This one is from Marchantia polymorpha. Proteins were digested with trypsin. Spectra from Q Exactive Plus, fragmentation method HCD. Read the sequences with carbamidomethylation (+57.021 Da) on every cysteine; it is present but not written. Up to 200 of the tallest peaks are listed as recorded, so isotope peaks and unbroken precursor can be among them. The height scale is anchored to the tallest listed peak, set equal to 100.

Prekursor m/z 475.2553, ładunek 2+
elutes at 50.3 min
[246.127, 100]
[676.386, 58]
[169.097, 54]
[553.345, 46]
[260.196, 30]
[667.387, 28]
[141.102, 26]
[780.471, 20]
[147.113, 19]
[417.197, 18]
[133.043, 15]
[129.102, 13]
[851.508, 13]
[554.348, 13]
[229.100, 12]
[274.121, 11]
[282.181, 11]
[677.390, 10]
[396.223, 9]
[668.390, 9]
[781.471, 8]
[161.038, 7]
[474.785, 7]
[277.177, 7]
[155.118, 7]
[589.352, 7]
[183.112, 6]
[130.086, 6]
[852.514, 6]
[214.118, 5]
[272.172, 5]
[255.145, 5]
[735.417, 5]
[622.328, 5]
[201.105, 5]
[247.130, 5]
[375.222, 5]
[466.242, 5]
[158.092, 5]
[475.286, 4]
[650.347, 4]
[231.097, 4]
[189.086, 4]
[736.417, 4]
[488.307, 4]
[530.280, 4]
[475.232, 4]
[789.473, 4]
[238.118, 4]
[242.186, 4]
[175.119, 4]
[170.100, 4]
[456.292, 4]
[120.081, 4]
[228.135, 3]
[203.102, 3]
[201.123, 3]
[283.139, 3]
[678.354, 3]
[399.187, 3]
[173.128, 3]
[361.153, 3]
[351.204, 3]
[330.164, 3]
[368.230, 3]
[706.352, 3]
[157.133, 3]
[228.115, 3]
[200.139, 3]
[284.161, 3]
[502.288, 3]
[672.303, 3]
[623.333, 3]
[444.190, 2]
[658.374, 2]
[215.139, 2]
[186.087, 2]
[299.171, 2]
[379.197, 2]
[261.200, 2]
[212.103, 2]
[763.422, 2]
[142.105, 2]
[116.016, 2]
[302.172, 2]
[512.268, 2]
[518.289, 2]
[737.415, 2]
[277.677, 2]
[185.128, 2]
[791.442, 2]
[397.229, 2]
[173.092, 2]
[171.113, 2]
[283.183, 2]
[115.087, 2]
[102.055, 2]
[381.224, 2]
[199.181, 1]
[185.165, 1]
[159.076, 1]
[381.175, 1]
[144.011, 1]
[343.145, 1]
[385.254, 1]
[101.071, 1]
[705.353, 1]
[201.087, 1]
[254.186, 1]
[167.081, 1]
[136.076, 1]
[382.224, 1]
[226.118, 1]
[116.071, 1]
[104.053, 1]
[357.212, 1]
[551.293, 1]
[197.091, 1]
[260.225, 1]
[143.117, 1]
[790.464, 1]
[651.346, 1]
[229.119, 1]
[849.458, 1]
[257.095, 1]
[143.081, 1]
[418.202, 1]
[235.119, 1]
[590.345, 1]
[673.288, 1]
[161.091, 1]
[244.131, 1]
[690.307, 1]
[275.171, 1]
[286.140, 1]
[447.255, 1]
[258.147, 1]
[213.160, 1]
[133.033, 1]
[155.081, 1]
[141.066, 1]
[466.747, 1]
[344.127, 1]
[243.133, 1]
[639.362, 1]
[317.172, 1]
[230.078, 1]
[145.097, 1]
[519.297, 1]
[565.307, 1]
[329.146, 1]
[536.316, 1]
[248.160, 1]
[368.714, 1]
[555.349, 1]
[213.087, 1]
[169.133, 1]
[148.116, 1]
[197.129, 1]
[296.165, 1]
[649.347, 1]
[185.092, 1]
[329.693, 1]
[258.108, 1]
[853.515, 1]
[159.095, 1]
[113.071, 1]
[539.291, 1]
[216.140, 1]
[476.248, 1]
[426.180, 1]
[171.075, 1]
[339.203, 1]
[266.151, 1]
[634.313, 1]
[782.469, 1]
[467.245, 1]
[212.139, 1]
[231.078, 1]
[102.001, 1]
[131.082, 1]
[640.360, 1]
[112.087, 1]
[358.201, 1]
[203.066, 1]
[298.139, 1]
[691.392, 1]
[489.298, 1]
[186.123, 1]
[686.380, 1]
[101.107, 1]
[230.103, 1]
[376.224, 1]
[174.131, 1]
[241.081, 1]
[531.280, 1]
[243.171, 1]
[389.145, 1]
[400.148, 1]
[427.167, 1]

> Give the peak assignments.
147.113: y1
260.196: y2
375.222: y3
488.307: y4
589.352: y5
676.386: y6
789.473: y7
274.121: b2
361.153: b3
690.307: b6
129.102: y1-H2O
130.086: y1-NH3
242.186: y2-H2O
243.171: y2-NH3
357.212: y3-H2O
358.201: y3-NH3
658.374: y6-H2O
329.693: y6-H2O++
343.145: b3-H2O
444.190: b4-H2O
672.303: b6-H2O
133.043: a1
246.127: a2
284.161: internal-IST-H2O
302.172: internal-IST
330.164: internal-TLD
417.197: internal-STLD
101.107: K immonium
148.116: y1 isotope
247.130: a2 isotope
261.200: y2 isotope
376.224: y3 isotope
418.202: internal-STLD isotope
677.390: y6 isotope

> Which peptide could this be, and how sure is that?
CISTLDIK [99%]

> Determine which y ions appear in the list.
y1, y2, y3, y4, y5, y6 and y7.

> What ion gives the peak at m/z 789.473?
m/z 789.473 = y7; the last 7 residues (ISTLDIK), charge 1+.

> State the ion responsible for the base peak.
The ion observed at m/z 246.127 is a2. It represents the first 2 residues (CI), charge 1+, minus CO.

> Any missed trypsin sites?
Missed cleavages: none.